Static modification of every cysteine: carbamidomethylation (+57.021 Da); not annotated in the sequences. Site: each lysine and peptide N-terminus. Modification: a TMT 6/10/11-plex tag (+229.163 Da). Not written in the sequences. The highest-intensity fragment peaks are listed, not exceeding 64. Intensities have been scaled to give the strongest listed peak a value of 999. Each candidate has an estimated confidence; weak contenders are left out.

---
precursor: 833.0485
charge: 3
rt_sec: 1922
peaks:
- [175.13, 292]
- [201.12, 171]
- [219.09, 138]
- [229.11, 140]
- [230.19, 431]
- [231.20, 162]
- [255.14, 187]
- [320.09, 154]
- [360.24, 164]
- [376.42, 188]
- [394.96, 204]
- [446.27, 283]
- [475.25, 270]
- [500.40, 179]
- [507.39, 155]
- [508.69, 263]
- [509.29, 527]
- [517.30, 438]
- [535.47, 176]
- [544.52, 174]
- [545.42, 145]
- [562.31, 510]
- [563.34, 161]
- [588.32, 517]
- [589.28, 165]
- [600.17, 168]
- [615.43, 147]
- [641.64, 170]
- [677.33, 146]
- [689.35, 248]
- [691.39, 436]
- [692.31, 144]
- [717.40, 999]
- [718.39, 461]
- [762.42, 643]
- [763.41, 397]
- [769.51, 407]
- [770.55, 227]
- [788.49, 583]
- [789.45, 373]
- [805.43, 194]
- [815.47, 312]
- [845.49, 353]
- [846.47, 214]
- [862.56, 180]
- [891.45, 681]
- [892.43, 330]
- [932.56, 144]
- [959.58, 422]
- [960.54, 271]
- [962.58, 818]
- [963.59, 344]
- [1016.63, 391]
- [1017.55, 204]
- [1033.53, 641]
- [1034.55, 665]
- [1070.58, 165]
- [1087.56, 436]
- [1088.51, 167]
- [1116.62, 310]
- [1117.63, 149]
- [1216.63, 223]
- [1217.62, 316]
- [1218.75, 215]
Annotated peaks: y1 = 175.13; b2 = 446.27; y4 = 475.25; b3 = 517.30; y5 = 562.31; y5 isotope = 563.34; b4 = 588.32; b4 isotope = 589.28; y12^2 = 641.64; y6 = 691.39; y6 isotope = 692.31; b5 = 717.40; b5 isotope = 718.39; y7 = 762.42; y7 isotope = 763.41; b6 = 788.49; b6 isotope = 789.45; b7 = 845.49; b7 isotope = 846.47; y8 = 891.45; y8 isotope = 892.43; b8 or b18-18^2 = 959.58; y9 = 962.58; y9 isotope = 963.59; b9 = 1016.63; b9 isotope = 1017.55; y10 = 1033.53; b10-17 = 1070.58; b10 = 1087.56; b10 isotope = 1088.51; b11 = 1216.63
Sequence: SEAAEAGNGAETM(+15.99)AAEAESAQTR
Conf.: 99%
Elemental formula: C95[13C]4H162N29[15N]O43S; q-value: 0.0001; Protein's organism: Homo sapiens; Order not fixed by the main ion series: S1-E2, N8-G9, T12-M13, A20-T22

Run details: Derived from Homo sapiens. The peptides result from digestion with trypsin. Fragmentation: HCD; instrument: Orbitrap Fusion. Fragments were measured at unit resolution, so match them within 0.5 m/z.